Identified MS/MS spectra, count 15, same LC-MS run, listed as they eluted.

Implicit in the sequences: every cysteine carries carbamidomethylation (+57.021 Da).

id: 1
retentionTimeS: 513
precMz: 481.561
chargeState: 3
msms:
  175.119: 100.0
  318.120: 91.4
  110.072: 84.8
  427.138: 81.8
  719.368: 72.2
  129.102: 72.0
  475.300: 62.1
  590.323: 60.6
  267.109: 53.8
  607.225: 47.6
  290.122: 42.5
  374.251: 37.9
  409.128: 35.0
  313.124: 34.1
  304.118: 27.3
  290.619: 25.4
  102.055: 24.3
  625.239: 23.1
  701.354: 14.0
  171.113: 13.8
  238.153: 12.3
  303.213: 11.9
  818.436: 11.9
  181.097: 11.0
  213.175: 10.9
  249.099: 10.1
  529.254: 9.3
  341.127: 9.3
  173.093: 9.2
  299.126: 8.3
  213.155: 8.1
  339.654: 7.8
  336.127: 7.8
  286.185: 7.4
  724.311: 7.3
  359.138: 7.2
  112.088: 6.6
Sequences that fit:
1. HECPTVEDTAKR	99%
Monoisotopic mass: 1441.6620 Da; Measured neutral mass: 1441.661 Da; Order taken from the database: H1-E2, P4-T5
Assigned peaks:
mz,ion
175.119,y1
303.213,y2
374.251,y3
475.300,y4
238.153,y4^2
590.323,y5
719.368,y6
818.436,y7
267.109,b2
427.138,b3
625.239,b5
313.124,b5^2
724.311,b6
286.185,y2-NH3
701.354,y6-H2O
249.099,b2-H2O
409.128,b3-H2O
607.225,b5-H2O
304.118,b5-H2O^2
173.093,int. TA
341.127,int. CPT-H2O
359.138,int. CPT
102.055,immonium E
110.072,immonium H
112.088,immonium R-NH3

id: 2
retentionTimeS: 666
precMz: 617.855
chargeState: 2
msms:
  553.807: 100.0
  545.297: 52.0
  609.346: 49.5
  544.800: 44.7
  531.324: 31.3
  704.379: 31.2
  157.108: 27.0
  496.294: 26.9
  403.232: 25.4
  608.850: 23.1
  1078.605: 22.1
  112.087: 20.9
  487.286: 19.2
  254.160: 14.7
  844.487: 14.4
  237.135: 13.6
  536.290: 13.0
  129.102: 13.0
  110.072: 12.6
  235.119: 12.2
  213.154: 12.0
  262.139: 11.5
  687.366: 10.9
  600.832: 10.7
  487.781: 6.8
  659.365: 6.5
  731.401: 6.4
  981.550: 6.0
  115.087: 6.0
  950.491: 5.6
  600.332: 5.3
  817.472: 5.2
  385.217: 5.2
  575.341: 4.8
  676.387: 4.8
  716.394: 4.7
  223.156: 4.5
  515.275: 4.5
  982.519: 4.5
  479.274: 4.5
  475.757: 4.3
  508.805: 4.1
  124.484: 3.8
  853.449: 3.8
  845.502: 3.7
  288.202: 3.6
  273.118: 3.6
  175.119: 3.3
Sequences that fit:
1. RPHIAELRDK	99%
Monoisotopic mass: 1233.6942 Da; Measured neutral mass: 1233.695 Da; Order taken from the database: none
Assigned peaks:
mz,ion
262.139,y2
531.324,y4
731.401,y6
844.487,y7
981.550,y8
1078.605,y9
254.160,b2
575.341,b5
704.379,b6
817.472,b7
487.286,b8^2
544.800,b9^2
129.102,y1-H2O
237.135,b2-NH3
536.290,b9-NH3^2
676.387,a6
608.850,p-H2O^2
609.346,p-NH3^2
235.119,int. PH
385.217,int. LRD
110.072,immonium H
112.087,immonium R-NH3
545.297,b9^2 isotope

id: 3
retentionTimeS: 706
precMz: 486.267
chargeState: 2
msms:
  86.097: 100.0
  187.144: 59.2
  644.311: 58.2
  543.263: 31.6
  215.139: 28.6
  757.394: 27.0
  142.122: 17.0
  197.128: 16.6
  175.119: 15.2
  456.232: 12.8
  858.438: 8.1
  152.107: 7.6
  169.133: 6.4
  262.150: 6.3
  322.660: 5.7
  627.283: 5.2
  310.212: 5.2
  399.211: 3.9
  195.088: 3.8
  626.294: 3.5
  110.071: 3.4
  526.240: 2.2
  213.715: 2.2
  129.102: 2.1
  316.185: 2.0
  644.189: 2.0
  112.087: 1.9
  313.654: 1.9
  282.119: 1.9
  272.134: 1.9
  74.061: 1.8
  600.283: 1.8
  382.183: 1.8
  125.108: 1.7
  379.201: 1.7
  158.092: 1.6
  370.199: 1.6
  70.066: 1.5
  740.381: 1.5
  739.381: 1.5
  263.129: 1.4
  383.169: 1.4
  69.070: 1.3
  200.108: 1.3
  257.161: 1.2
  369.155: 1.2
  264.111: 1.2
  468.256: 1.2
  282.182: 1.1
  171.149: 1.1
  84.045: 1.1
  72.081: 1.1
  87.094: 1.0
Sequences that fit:
1. LTITSGHSR	99%
Monoisotopic mass: 970.5196 Da; Measured neutral mass: 970.519 Da; Order taken from the database: none
Assigned peaks:
mz,ion
175.119,y1
262.150,y2
399.211,y3
456.232,y4
543.263,y5
272.134,y5^2
644.311,y6
322.660,y6^2
757.394,y7
379.201,y7^2
858.438,y8
215.139,b2
158.092,y1-NH3
382.183,y3-NH3
526.240,y5-NH3
263.129,y5-H2O^2
626.294,y6-H2O
627.283,y6-NH3
313.654,y6-H2O^2
739.381,y7-H2O
370.199,y7-H2O^2
197.128,b2-H2O
310.212,b3-H2O
187.144,a2
195.088,int. GH
264.111,int. SGH-H2O
282.119,int. SGH
316.185,int. TIT
383.169,int. TSGH
74.061,immonium T
86.097,immonium L/I
110.071,immonium H
112.087,immonium R-NH3

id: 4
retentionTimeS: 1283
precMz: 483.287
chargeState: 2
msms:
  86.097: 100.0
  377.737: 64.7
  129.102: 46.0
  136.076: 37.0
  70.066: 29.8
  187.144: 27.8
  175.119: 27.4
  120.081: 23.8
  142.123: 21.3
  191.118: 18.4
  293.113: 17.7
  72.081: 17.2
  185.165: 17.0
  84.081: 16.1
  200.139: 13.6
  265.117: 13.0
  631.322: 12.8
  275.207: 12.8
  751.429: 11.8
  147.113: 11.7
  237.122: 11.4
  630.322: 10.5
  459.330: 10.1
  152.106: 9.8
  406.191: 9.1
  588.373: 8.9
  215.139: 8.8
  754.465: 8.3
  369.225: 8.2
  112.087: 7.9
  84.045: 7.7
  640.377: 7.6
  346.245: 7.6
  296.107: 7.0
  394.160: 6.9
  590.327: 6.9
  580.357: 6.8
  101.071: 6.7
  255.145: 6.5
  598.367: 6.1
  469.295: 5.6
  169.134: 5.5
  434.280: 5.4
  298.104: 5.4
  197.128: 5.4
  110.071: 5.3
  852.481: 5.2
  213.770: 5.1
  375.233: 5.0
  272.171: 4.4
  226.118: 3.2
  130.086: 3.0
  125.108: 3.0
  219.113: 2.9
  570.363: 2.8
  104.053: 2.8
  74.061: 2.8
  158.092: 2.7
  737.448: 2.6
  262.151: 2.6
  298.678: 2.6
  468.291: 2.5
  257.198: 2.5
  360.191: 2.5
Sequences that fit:
1. LTYELAKK	99%
Monoisotopic mass: 964.5593 Da; Measured neutral mass: 964.559 Da; Order taken from the database: none
Assigned peaks:
mz,ion
147.113,y1
275.207,y2
346.245,y3
459.330,y4
588.373,y5
751.429,y6
852.481,y7
215.139,b2
129.102,y1-H2O
130.086,y1-NH3
257.198,y2-H2O
570.363,y5-H2O
197.128,b2-H2O
360.191,b3-H2O
187.144,a2
394.160,int. TYE
74.061,immonium T
84.045,immonium E-H2O
84.081,immonium K-NH3
86.097,immonium L/I
136.076,immonium Y

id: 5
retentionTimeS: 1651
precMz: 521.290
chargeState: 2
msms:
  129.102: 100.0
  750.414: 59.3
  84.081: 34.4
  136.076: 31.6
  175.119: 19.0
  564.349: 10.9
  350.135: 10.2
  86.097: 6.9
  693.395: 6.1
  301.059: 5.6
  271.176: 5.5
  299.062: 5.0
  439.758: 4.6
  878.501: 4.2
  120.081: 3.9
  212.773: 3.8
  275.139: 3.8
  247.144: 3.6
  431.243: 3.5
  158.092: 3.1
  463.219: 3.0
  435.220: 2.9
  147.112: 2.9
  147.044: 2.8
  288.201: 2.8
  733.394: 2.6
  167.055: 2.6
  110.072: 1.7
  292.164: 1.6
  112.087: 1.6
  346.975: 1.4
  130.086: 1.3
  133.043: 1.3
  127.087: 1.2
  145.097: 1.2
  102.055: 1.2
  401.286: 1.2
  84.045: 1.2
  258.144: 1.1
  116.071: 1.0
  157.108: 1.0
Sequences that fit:
1. YKGEYILR	99%
Monoisotopic mass: 1040.5655 Da; Measured neutral mass: 1040.565 Da; Order taken from the database: none
Assigned peaks:
mz,ion
175.119,y1
288.201,y2
401.286,y3
564.349,y4
693.395,y5
750.414,y6
878.501,y7
439.758,y7^2
292.164,b2
157.108,y1-H2O
158.092,y1-NH3
271.176,y2-NH3
733.394,y6-NH3
431.243,y7-NH3^2
275.139,b2-NH3
350.135,int. GEY
463.219,int. GEYI
84.045,immonium E-H2O
84.081,immonium K-NH3
86.097,immonium L/I
102.055,immonium E
112.087,immonium R-NH3
136.076,immonium Y

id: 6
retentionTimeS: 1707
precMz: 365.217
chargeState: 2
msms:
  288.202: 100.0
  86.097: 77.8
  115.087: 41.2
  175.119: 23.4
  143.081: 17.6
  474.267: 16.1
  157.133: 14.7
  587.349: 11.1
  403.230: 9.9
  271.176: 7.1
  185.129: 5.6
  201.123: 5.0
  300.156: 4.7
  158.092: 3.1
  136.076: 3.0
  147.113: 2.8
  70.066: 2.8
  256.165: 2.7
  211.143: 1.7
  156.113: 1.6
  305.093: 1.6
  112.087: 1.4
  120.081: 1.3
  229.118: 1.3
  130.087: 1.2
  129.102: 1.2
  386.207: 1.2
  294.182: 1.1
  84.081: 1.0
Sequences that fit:
1. AALADIR	98%
Monoisotopic mass: 728.4181 Da; Measured neutral mass: 728.419 Da; Order taken from the database: none
Assigned peaks:
mz,ion
175.119,y1
288.202,y2
403.230,y3
474.267,y4
587.349,y5
294.182,y5^2
143.081,b2
256.165,b3
158.092,y1-NH3
271.176,y2-NH3
386.207,y3-NH3
115.087,a2
157.133,int. AL-CO
185.129,int. AL
201.123,int. DI-CO
229.118,int. DI
300.156,int. LAD
86.097,immonium L/I
112.087,immonium R-NH3

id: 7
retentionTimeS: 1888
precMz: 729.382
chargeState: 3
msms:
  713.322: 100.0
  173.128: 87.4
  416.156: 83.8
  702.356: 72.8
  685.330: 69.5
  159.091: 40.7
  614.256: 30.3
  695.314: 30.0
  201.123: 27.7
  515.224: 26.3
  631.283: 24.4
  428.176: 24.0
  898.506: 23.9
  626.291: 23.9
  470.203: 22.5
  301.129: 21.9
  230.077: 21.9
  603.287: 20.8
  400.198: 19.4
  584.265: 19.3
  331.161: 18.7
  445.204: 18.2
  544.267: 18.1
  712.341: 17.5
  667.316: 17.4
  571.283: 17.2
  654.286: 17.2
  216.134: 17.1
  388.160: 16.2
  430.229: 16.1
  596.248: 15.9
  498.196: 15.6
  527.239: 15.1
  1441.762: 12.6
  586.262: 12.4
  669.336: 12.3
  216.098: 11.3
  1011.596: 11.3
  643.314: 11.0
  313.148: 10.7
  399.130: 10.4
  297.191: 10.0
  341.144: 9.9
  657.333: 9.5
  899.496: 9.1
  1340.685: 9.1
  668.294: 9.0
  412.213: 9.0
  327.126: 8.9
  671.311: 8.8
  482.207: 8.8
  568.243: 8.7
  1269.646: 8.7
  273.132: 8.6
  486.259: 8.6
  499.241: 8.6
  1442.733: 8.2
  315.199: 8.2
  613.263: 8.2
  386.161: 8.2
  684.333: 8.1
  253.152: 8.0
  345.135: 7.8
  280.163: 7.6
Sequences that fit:
1. TVTNETVTAEELGGAKVHTTK	90%
Monoisotopic mass: 2185.1226 Da; Measured neutral mass: 2185.124 Da; Order taken from the database: T1-V2, T3-V7, T8-E11, G13-V17, H18-K21
Assigned peaks:
mz,ion
486.259,y4
898.506,y9
1011.596,y10
1441.762,y14
201.123,b2
527.239,b5-H2O
173.128,a2

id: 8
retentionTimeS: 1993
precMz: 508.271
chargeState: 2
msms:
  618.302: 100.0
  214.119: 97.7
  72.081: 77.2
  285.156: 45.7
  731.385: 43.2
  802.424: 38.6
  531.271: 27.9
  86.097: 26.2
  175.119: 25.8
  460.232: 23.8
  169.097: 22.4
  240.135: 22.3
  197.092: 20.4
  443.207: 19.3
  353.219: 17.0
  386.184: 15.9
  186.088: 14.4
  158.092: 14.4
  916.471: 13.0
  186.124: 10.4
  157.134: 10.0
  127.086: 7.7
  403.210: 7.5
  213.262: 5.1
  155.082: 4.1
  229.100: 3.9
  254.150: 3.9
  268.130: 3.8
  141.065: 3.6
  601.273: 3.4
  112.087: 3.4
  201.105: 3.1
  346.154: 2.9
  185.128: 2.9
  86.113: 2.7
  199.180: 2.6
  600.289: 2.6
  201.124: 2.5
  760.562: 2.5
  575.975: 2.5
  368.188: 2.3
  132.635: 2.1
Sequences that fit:
1. VNALSAGPMR	99%
Monoisotopic mass: 1014.5280 Da; Measured neutral mass: 1014.527 Da; Order taken from the database: P8-M9
Assigned peaks:
mz,ion
175.119,y1
403.210,y3
460.232,y4
531.271,y5
618.302,y6
731.385,y7
802.424,y8
916.471,y9
214.119,b2
285.156,b3
158.092,y1-NH3
386.184,y3-NH3
443.207,y4-NH3
600.289,y6-H2O
601.273,y6-NH3
197.092,b2-NH3
268.130,b3-NH3
186.124,a2
127.086,int. GP-CO
155.082,int. GP
157.134,int. AL-CO
185.128,int. AL
186.088,int. NA
201.105,int. PM-CO
201.124,int. LS
229.100,int. PM
72.081,immonium V
86.097,immonium L/I
112.087,immonium R-NH3

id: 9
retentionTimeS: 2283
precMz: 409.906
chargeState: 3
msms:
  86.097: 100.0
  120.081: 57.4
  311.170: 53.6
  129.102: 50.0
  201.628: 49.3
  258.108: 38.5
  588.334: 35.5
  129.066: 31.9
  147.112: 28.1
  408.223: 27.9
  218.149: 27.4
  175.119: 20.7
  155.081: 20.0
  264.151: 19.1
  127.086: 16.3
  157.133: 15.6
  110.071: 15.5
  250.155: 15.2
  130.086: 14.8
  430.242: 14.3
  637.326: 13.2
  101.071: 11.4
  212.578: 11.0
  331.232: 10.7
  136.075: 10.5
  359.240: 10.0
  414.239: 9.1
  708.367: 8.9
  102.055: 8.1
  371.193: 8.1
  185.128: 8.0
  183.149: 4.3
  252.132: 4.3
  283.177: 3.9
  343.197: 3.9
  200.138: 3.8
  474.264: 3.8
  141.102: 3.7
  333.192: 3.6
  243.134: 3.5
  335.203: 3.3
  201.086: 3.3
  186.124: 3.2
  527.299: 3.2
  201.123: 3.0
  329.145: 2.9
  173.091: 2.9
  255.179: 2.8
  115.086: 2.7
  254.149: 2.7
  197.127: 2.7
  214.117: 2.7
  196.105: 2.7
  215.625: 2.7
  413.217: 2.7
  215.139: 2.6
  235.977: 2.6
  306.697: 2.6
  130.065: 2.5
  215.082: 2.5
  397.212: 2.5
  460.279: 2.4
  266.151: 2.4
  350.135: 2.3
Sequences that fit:
1. FKGPPIGAEIAK	99%
Monoisotopic mass: 1226.7023 Da; Measured neutral mass: 1226.696 Da; Order taken from the database: F1-G3, G7-A8
Assigned peaks:
mz,ion
147.112,y1
218.149,y2
331.232,y3
460.279,y4
588.334,y6
333.192,b3
430.242,b4
215.625,b4^2
527.299,b5
264.151,b5^2
129.102,y1-H2O
130.086,y1-NH3
200.138,y2-H2O
201.123,y2-NH3
413.217,b4-NH3
252.132,int. GPP
258.108,int. GAE
283.177,int. KGP
371.193,int. IGAE
86.097,immonium L/I
102.055,immonium E
120.081,immonium F

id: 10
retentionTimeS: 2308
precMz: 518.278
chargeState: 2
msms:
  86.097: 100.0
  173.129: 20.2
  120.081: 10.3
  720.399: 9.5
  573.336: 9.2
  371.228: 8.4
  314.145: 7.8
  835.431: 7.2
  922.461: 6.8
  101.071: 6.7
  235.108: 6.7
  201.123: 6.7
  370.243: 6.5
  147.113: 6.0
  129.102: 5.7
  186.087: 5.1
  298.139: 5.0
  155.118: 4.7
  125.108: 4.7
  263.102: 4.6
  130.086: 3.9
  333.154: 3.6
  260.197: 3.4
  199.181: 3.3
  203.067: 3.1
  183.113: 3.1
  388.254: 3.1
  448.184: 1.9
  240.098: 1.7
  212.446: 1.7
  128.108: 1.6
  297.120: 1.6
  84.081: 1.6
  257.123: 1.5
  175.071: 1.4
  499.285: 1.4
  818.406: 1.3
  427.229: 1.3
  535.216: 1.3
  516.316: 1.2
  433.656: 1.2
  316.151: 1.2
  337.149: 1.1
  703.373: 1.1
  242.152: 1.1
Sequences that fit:
1. LSDFGQQLK	99%
Monoisotopic mass: 1034.5397 Da; Measured neutral mass: 1034.541 Da; Order taken from the database: none
Assigned peaks:
mz,ion
147.113,y1
260.197,y2
388.254,y3
516.316,y4
573.336,y5
720.399,y6
835.431,y7
922.461,y8
201.123,b2
316.151,b3
129.102,y1-H2O
130.086,y1-NH3
370.243,y3-H2O
371.228,y3-NH3
499.285,y4-NH3
703.373,y6-NH3
818.406,y7-NH3
183.113,b2-H2O
298.139,b3-H2O
173.129,a2
175.071,int. SD-CO
186.087,int. GQ
203.067,int. SD
235.108,int. DF-CO
242.152,int. QL
257.123,int. QQ
263.102,int. DF
314.145,int. GQQ
333.154,int. FGQ
427.229,int. GQQL
448.184,int. DFGQ
84.081,immonium K-NH3
86.097,immonium L/I
101.071,immonium Q
120.081,immonium F

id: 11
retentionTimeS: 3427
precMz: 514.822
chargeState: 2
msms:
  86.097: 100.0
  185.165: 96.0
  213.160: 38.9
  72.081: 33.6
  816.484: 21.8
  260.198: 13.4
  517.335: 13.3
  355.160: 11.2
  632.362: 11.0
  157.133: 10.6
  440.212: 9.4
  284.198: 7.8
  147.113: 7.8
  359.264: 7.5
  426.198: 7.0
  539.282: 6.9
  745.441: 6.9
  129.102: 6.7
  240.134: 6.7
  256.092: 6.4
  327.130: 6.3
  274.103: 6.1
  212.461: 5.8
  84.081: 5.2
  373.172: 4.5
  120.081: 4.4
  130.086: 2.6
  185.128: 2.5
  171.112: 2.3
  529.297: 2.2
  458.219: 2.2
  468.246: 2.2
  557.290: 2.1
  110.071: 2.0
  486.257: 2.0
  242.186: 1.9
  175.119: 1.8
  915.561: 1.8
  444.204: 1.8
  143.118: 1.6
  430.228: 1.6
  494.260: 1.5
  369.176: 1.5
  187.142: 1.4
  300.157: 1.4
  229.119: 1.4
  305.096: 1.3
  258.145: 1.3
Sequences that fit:
1. LVAEVEKLK	99%
Monoisotopic mass: 1027.6277 Da; Measured neutral mass: 1027.629 Da; Order taken from the database: E4-V5, E6-K7
Assigned peaks:
mz,ion
147.113,y1
260.198,y2
517.335,y4
745.441,y6
816.484,y7
915.561,y8
213.160,b2
284.198,b3
129.102,y1-H2O
130.086,y1-NH3
242.186,y2-H2O
185.165,a2
143.118,int. VA-CO
171.112,int. VA
229.119,int. EV
240.134,int. EK-H2O
258.145,int. EK
300.157,int. VAE
486.257,int. EVEK
72.081,immonium V
84.081,immonium K-NH3
86.097,immonium L/I

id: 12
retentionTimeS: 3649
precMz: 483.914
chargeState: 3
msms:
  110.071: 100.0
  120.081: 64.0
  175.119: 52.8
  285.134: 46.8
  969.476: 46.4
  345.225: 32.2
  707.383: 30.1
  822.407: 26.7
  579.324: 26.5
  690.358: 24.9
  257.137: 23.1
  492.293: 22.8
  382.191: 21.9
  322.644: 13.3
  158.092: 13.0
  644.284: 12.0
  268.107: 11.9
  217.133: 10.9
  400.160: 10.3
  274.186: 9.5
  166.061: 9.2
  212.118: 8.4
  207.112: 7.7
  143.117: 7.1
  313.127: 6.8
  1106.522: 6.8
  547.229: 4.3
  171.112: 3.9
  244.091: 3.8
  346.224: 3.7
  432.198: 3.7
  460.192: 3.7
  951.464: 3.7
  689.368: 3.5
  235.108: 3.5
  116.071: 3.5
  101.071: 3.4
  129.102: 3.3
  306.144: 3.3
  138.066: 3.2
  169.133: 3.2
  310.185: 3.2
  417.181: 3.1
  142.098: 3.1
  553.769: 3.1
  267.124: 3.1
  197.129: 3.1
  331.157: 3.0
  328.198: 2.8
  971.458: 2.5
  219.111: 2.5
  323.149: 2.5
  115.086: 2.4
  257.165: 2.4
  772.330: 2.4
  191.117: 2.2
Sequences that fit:
1. VPFHFDQSFAVR	99%
Monoisotopic mass: 1448.7201 Da; Measured neutral mass: 1448.720 Da; Order taken from the database: V1-P2
Assigned peaks:
mz,ion
175.119,y1
274.186,y2
345.225,y3
492.293,y4
579.324,y5
707.383,y6
822.407,y7
969.476,y8
1106.522,y9
553.769,y9^2
197.129,b2
158.092,y1-NH3
257.165,y2-NH3
328.198,y3-NH3
689.368,y6-H2O
690.358,y6-NH3
951.464,y8-H2O
169.133,a2
143.117,int. AV-CO
171.112,int. AV
191.117,int. FA-CO
207.112,int. SF-CO
219.111,int. FA
235.108,int. SF
244.091,int. DQ
285.134,int. FH
306.144,int. SFA
400.160,int. HFD
547.229,int. FHFD
644.284,int. PFHFD
101.071,immonium Q
110.071,immonium H
120.081,immonium F

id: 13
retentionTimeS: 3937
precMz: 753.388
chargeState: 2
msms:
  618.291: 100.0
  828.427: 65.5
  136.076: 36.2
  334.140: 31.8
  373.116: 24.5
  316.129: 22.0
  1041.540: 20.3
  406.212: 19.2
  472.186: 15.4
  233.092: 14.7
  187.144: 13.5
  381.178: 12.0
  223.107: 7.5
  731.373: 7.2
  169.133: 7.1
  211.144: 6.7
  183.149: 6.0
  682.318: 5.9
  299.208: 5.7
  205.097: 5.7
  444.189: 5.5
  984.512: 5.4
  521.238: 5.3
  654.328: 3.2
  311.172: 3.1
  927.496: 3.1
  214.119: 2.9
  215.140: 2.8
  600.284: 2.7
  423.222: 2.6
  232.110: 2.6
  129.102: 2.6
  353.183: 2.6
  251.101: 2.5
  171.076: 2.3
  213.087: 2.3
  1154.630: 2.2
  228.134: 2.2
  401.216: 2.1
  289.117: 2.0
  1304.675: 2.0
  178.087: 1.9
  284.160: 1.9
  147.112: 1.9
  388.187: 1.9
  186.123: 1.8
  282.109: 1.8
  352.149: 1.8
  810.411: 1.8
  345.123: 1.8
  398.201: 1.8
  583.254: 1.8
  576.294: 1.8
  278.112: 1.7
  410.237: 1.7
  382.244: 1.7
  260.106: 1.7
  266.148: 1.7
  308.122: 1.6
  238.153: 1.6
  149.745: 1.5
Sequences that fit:
1. YSTIGGVPLPDCVK	99%
Monoisotopic mass: 1504.7596 Da; Measured neutral mass: 1504.761 Da; Order taken from the database: Y1-S2, C12-V13
Assigned peaks:
mz,ion
147.112,y1
406.212,y3
521.238,y4
618.291,y5
731.373,y6
828.427,y7
927.496,y8
984.512,y9
1041.540,y10
1154.630,y11
251.101,b2
352.149,b3
129.102,y1-H2O
600.284,y5-H2O
810.411,y7-H2O
233.092,b2-H2O
334.140,b3-H2O
223.107,a2
183.149,int. PL-CO
187.144,int. TI-CO
211.144,int. PL
213.087,int. PD
214.119,int. GGV
215.140,int. TI
228.134,int. IGG
232.110,int. CV-CO
260.106,int. CV
311.172,int. GGVP
373.116,int. PDC
423.222,int. PLPD
472.186,int. PDCV
583.254,int. PLPDC
682.318,int. PLPDCV
136.076,immonium Y

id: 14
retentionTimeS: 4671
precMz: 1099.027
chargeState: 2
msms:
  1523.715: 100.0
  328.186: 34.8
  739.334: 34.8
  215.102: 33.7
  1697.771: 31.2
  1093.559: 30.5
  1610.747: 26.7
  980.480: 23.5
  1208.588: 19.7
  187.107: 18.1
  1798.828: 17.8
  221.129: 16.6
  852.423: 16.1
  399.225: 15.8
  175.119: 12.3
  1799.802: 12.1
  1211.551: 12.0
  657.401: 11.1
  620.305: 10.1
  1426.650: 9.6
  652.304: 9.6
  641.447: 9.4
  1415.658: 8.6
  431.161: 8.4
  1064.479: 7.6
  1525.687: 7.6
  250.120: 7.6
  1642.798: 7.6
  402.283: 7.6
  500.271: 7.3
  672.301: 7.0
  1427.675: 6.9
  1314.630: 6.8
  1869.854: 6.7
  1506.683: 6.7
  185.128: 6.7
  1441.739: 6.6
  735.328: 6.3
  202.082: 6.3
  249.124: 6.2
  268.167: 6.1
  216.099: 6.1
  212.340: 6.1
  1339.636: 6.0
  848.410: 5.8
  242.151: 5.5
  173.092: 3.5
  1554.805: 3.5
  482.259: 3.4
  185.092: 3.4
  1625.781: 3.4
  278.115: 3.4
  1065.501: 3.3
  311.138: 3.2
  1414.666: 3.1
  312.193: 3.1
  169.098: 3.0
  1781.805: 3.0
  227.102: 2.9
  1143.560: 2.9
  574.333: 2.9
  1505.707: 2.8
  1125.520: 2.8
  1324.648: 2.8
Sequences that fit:
1. DVIATSSPSMDIQISSNFER	99%
Monoisotopic mass: 2196.0369 Da; Measured neutral mass: 2196.039 Da; Order taken from the database: D1-V2, S16-E19
Assigned peaks:
mz,ion
175.119,y1
652.304,y5
739.334,y6
852.423,y7
980.480,y8
1093.559,y9
1208.588,y10
1339.636,y11
1426.650,y12
1523.715,y13
1610.747,y14
1697.771,y15
1798.828,y16
1869.854,y17
215.102,b2
328.186,b3
399.225,b4
500.271,b5
1505.707,y13-H2O
1506.683,y13-NH3
1781.805,y16-NH3
482.259,b5-H2O
187.107,a2
173.092,int. AT
185.092,int. SP
185.128,int. IA
202.082,int. SN
242.151,int. IQ
431.161,int. PSMD
672.301,int. PSMDIQ

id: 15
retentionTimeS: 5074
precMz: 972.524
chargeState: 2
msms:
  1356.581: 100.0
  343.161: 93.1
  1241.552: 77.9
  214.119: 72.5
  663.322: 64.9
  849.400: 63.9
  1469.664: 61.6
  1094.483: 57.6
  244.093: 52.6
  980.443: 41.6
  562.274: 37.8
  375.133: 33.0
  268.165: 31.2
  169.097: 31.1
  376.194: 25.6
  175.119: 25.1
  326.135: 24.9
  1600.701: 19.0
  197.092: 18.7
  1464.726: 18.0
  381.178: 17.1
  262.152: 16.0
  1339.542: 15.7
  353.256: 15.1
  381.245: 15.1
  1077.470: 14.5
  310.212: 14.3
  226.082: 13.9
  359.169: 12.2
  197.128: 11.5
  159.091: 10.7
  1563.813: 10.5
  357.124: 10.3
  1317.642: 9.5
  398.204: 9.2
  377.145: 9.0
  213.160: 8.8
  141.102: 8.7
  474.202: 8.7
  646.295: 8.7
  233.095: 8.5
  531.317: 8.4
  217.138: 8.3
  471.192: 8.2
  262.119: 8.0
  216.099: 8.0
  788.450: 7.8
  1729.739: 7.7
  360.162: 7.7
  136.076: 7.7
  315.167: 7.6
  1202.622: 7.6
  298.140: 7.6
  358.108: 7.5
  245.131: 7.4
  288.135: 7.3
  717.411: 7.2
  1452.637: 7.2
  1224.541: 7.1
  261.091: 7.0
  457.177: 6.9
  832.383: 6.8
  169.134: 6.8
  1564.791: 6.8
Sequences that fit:
1. APVIVFDDADIASVVEGVK	90%
Monoisotopic mass: 1943.0252 Da; Measured neutral mass: 1943.033 Da; Order taken from the database: A1-P2, D8-I11, S13-V14, V15-K19
Assigned peaks:
mz,ion
531.317,y5
717.411,y7
788.450,y8
1202.622,y12
1317.642,y13
1464.726,y14
1563.813,y15
169.097,b2
268.165,b3
381.245,b4
141.102,a2
353.256,a4

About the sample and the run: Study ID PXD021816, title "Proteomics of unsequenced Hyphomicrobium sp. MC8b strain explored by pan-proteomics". Biological source: Hyphomicrobium sp. MC8b. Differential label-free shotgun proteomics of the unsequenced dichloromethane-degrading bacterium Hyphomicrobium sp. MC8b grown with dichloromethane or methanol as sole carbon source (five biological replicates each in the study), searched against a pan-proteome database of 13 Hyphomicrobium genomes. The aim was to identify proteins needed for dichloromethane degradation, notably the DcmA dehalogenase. Cell pellets lysed in LDS buffer with bead beating; short SDS-PAGE, single gel band in-gel trypsin digestion; nanoLC C18 90-min gradient on Q Exactive HF, Top20 data-dependent HCD, label-free quantification. Enzyme used for proteolysis: trypsin. The peptides were measured on Q Exactive HF.